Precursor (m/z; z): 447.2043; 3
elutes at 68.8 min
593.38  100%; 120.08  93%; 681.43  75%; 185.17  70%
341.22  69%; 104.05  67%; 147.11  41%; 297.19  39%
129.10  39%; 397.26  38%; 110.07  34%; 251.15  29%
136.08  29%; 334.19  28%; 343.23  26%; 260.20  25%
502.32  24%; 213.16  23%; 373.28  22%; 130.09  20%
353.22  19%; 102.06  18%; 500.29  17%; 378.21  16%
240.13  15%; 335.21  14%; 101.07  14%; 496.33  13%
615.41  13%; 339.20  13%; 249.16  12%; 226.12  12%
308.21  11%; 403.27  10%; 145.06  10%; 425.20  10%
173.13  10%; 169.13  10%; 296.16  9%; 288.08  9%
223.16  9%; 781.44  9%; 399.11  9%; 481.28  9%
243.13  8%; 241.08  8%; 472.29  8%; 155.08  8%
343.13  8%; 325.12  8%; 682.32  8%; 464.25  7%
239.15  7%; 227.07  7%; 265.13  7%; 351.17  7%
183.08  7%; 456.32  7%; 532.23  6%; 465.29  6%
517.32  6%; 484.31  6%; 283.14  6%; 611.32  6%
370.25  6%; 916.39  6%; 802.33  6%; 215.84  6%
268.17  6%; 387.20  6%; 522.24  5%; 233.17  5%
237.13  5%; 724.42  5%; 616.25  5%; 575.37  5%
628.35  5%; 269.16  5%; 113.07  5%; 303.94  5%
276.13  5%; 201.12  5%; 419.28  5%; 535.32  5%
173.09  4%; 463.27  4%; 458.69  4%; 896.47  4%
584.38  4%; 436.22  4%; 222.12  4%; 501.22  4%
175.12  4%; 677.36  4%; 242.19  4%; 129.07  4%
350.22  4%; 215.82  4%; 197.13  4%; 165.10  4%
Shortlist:
- LYFNWDHC(+57.02)GK - 90%
Formula: C62H82N16O16S
Source protein: Folate receptor beta (Folr2, Q05685)
Species: Mus musculus
Observed mass: 1338.591 Da
Ion assignments: 147.11: y1 +K | 501.22: y4 +HC(+57.02)G | 616.25: y5 +D | 802.33: y6 +W | 458.69: y7++ +N | 532.23: y8++ +F | 129.10: y1-H2O | 130.09: y1-NH3 | 249.16: a2 | 110.07: imm. H | 120.08: imm. F | 136.08: imm. Y

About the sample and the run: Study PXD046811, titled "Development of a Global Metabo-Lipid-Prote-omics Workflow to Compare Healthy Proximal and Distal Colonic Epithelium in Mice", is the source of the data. Species sampled: Mus musculus. Recorded for this sample: genotype: wild type; health: healthy. Proteins were subjected to digestion with trypsin. For these measurements the instrument was Q Exactive HF-X and fragmentation was done by HCD.